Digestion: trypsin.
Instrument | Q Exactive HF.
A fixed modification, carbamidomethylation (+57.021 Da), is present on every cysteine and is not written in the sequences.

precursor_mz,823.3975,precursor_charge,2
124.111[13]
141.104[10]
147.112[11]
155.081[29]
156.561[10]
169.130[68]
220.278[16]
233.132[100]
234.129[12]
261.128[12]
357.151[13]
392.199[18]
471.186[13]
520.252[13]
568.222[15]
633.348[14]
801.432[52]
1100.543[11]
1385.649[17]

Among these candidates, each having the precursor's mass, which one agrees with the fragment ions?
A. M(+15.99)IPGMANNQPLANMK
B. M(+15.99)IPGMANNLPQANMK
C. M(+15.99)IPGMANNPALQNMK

C, which is M(+15.99)IPGMANNPALQNMK. The counts of b and y ions that match are 6 for A, 6 for B and 8 for C.

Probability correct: 98%
Explained peaks:
  147.112 y1
  155.081 PG internal
  233.132 a2
  261.128 b2
  392.199 y3
  520.252 y4
  633.348 y5
  801.432 y7
  1100.543 y10
  1385.649 y13